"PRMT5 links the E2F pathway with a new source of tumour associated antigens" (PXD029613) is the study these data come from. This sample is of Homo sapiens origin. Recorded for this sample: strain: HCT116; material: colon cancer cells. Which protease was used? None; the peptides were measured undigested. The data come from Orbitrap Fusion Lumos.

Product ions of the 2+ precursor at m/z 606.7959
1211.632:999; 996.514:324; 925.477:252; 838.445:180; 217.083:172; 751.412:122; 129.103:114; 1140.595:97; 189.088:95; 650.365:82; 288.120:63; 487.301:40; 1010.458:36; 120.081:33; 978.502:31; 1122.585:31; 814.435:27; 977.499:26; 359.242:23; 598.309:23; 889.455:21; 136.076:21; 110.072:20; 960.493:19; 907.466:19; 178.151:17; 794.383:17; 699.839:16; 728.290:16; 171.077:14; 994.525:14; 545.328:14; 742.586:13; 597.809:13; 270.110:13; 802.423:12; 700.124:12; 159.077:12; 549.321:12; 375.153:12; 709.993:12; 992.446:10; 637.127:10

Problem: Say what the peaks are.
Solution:
359.242 → y3 +RIA
487.301 → y4 +Q
650.365 → y5 +Y
751.412 → y6 +T
838.445 → y7 +S
925.477 → y8 +S
996.514 → y9 +A
217.083 → b2 +SE
288.120 → b3 +A
375.153 → b4 +S
1010.458 → b9
907.466 → y8-H2O
978.502 → y9-H2O
270.110 → b3-H2O
992.446 → b9-H2O
189.088 → a2
159.077 → AS internal
136.076 → immonium Y

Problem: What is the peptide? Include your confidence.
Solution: SEASSTYQRIA
Match confidence: very strong

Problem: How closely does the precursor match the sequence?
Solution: Calculation gives m/z 606.7964, hence an error of -0.8 ppm.

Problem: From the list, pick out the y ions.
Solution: y3, y4, y5, y6, y7, y8 and y9.